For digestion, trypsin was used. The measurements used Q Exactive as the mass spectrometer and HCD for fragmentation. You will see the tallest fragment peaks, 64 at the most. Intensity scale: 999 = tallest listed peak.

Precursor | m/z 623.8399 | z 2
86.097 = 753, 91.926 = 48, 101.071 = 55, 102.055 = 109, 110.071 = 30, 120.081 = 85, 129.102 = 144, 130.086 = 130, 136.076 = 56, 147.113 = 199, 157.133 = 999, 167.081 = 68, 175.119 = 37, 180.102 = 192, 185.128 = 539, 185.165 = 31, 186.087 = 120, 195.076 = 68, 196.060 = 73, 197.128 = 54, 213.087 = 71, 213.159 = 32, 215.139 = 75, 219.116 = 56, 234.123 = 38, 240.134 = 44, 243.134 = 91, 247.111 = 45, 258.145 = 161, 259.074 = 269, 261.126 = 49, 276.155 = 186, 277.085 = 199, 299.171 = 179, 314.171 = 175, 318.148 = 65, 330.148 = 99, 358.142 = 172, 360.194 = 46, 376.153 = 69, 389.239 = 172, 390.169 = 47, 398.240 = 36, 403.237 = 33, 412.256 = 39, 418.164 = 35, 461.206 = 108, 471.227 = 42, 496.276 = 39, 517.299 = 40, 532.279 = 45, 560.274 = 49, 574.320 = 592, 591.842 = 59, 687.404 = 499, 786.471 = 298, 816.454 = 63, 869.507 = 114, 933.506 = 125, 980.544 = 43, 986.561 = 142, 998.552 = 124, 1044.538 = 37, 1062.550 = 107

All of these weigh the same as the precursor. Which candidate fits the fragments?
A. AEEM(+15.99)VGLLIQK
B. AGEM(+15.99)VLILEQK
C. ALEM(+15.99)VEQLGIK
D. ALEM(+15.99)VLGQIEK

Answer: D
b and y ions matched to peaks: 1 for A, 2 for B, 9 for C and 13 for D.

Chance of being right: 99%
Annotated peaks:
147.113	y1
276.155	y2
389.239	y3
517.299	y4
574.320	y5
687.404	y6
786.471	y7
933.506	y8
1062.550	y9
185.128	b2
314.171	b3
461.206	b4
560.274	b5
129.102	y1-H2O
130.086	y1-NH3
258.145	y2-H2O
869.507	y8-CH4SO
998.552	y9-CH4SO
1044.538	y9-H2O
496.276	b5-CH4SO
157.133	a2
532.279	a5
591.842	precursor-CH4SO 2+
185.165	internal VL-CO
186.087	internal GQ
213.159	internal VL
215.139	internal LE-CO
219.116	internal M(+15.99)V-CO
243.134	internal LE
247.111	internal M(+15.99)V
259.074	internal EM(+15.99)-H2O
277.085	internal EM(+15.99)
299.171	internal LGQ
358.142	internal EM(+15.99)V-H2O
360.194	internal M(+15.99)VL
376.153	internal EM(+15.99)V
390.169	internal LEM(+15.99)
398.240	internal VLGQ
412.256	internal LGQI
86.097	Imm-L/I
101.071	Imm-Q
102.055	Imm-E